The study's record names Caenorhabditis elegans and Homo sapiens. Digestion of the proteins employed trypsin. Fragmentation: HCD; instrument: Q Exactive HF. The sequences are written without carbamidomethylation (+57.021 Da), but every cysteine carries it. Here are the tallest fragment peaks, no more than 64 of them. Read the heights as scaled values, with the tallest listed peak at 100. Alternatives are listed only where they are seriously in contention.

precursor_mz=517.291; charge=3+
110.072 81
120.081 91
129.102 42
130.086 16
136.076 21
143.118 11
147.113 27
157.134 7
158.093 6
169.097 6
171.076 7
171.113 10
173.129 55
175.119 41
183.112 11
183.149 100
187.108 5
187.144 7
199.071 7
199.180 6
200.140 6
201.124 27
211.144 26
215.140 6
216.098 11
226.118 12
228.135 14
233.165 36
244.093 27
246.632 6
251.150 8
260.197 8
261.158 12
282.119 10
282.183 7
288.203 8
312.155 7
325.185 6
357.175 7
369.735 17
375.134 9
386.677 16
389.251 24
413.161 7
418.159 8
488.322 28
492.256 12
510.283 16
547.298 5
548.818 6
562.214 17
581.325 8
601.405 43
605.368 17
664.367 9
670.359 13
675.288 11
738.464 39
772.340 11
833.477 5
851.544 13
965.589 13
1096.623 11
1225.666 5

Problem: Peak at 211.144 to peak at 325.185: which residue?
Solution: Here the gap is 114.041, a match for asparagine (N) with its residue mass of 114.043.

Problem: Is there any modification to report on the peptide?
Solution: Nope.

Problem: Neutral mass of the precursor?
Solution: 1548.851 Da [(m/z − 1.00728) × 3].

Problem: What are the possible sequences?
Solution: PLNEMNLHLVTIR
ID confidence: high, 99%

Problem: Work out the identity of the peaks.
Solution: 183.149 -> a(2), 110.072 -> Imm-H, 173.129 -> internal VT-CO, 601.405 -> y(5), 175.119 -> y(1), 738.464 -> y(6), 488.322 -> y(4), 244.093 -> internal NE, 201.124 -> internal VT, 211.144 -> b(2), 389.251 -> y(3), 369.735 -> y(6)++, 228.135 -> internal LN, 965.589 -> y(8), 670.359 -> y(11)++, 851.544 -> y(7), 183.112 -> internal VT-H2O, 216.098 -> internal NE-CO, 1096.623 -> y(9), 375.134 -> internal NEM, 288.203 -> y(2), 251.150 -> internal LH, 187.144 -> internal TI-CO, 357.175 -> internal LNE, 548.818 -> y(9)++, 158.093 -> y(1)-NH3, 325.185 -> b(3), 215.140 -> internal TI, 200.140 -> internal LN-CO, 1225.666 -> y(10)

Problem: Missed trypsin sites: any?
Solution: No, none.

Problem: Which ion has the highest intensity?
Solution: m/z 183.149: a(2), the first 2 residues (PL), charge 1+, minus CO.